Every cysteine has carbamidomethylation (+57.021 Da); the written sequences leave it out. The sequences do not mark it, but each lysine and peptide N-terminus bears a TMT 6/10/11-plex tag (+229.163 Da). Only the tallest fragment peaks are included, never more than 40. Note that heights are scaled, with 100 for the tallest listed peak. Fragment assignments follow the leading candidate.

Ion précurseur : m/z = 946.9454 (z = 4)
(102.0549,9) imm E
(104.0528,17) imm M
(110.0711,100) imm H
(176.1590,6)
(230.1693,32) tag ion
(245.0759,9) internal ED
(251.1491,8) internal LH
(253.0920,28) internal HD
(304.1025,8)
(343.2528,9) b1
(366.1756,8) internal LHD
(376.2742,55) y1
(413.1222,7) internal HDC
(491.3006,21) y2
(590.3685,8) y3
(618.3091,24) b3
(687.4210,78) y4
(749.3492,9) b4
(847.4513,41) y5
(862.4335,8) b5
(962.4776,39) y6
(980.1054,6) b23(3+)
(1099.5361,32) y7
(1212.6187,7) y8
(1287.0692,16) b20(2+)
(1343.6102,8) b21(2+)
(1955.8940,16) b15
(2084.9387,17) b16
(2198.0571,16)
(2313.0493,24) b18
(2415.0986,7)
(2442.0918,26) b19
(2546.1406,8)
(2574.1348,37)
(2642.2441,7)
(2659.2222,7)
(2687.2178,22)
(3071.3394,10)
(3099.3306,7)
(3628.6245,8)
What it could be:
1. LCDMLTSVGDRFSEDEIDEMLHDCPVDK, probability 99%
Modified residues: only the fixed ones
Formula: C153[13C]8H256N38[15N]2O56S4
Calculated mass: 3783.7506 Da
Explained intensity: 82%
Cleavages seen: 16 of 27
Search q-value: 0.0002
Protein's organism: Nematostella vectensis
Order taken from the database: C2-D3, T6-D15, I17-D18

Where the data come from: The biological material was derived from Nematostella vectensis. The sample: material: decellularized mesoglea (extracellular matrix). Digestion protease: trypsin. Acquisition instrument: Q Exactive.